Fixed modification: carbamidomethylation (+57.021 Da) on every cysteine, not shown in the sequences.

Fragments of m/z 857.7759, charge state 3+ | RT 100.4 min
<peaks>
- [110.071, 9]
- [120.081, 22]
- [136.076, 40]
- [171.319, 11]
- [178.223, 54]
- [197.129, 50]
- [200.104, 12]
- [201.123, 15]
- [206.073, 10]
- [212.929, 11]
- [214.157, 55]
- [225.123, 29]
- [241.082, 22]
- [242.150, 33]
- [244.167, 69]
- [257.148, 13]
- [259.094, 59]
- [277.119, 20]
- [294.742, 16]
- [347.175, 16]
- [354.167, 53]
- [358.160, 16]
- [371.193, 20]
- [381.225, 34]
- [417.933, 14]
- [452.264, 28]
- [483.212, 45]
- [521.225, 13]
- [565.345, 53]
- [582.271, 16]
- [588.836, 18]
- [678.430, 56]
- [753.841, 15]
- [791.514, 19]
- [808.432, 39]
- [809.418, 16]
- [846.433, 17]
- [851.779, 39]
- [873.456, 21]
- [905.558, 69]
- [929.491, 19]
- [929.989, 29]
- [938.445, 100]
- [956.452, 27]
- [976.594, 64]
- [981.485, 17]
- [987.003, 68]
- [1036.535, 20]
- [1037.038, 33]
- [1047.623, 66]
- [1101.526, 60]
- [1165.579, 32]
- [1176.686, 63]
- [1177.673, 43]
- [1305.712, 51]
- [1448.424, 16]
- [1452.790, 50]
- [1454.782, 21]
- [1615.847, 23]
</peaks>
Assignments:
ion	m/z
y2	244.167
y3	381.225
y4	452.264
y5	565.345
y6	678.430
y7	791.514
y8	905.558
y9	976.594
y10	1047.623
y11	1176.686
y11^2	588.836
y12	1305.712
y13	1452.790
y14	1615.847
y14^2	808.432
y16^2	929.491
y17^2	987.003
y18^2	1036.535
y20^2	1165.579
b2	242.150
b3	371.193
b8	956.452
b2-17	225.123
b3-17	354.167
b4-17	483.212
b5-17	582.271
b8-18	938.445
a2	214.157
internal-EE-18	241.082
internal-EE	259.094
internal-FE	277.119
internal-EEV	358.160
internal-DLEY	521.225
imm(H)	110.071
imm(F)	120.081
imm(Y)	136.076
y16^2 13C	929.989
y18^2 13C	1037.038
First choice: QLEEVDLEYFEEAANLLLAHPK - 99%
PTMs: none
Theoretical neutral mass: 2570.2904 Da
Intensity explained: 75%
Observed mass: 2570.306 Da

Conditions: Proteins were cut into peptides with trypsin. Instrument and fragmentation method: Orbitrap Fusion Lumos, HCD.